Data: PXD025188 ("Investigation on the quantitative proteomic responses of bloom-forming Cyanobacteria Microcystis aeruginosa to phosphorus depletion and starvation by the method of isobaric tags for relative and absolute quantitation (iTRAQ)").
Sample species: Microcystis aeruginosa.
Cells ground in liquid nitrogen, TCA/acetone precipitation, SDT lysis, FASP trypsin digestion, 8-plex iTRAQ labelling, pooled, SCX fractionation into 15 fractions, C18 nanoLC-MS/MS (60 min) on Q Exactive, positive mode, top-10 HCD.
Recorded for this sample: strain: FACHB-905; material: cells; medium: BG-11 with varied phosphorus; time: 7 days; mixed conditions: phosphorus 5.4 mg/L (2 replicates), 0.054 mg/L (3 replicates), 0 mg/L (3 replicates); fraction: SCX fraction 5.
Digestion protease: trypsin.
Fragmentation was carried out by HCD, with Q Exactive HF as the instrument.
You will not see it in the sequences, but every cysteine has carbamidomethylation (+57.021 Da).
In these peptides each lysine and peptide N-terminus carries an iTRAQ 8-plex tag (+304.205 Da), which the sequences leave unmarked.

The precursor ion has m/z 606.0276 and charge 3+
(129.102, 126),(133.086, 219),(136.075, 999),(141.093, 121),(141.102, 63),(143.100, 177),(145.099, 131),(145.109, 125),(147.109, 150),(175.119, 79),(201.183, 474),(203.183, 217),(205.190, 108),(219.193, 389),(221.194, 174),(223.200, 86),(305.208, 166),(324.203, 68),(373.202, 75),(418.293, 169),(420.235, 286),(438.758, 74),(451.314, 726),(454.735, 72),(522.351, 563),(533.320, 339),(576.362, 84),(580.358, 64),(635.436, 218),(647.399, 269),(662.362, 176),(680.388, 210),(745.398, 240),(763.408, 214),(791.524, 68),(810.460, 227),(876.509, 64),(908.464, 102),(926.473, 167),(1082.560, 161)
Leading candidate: DIETYVGVLAK (almost certain)
Modifications: only the fixed ones; Chemical formula: C69[13C]14H138N18[15N]2O24; Theoretical neutral mass: 1815.0603 Da; Precursor mass error: +0.4 ppm; Precursor neutral mass: 1815.061 Da
Explained peaks:
136.075 → immonium Y
305.208 → tag ion
420.235 → b1
451.314 → y1
522.351 → y2
533.320 → b2
635.436 → y3
662.362 → b3
745.398 → b4-H2O
763.408 → b4
791.524 → y5
908.464 → b5-H2O
926.473 → b5
1082.560 → b7